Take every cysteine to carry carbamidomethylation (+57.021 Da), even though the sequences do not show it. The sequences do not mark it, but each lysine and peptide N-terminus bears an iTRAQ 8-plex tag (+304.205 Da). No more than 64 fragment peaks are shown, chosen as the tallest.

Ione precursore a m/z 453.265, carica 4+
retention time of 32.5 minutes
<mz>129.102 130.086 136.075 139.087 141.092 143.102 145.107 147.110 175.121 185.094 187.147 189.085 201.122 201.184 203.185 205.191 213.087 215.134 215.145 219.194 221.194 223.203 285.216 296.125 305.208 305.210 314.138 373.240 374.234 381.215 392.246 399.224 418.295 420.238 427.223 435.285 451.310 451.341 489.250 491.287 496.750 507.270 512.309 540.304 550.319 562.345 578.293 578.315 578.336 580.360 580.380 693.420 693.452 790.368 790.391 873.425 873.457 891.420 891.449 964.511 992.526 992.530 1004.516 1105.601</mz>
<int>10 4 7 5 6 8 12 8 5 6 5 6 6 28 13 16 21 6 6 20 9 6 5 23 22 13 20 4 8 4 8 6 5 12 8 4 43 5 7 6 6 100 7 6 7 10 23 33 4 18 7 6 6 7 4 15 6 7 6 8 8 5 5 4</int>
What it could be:
#1 SDAPDTLLLEK - very strong, 99%
Formula: C66[13C]14H136N18[15N]2O26
Theoretical neutral mass: 1809.0345 Da
Bonds covered: 9 of 10
Precursor neutral mass: 1809.031 Da
Stretches of unproven order: P4-D5
Annotated peaks:
b2 507.27
y1 451.31
b3 578.32
internal-PDT-H2O 296.13
internal-PDT 314.14
y2 580.36
b6-H2O 873.43
y2-H2O 562.35
internal-PDTL 427.22
b1 392.25
a3 550.32
internal-PDTLL 540.30
y3 693.45
b6 891.45
b7 1004.52
b5 790.39

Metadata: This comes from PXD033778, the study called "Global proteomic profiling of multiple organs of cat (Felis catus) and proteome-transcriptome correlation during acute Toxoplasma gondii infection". The sample was taken from Felis catus. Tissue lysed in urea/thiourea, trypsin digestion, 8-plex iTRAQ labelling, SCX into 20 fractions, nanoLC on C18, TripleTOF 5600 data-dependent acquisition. Conditions of this sample: time: 7 days post-infection. The proteins were cleaved with trypsin. Acquisition was done on TripleTOF 5600.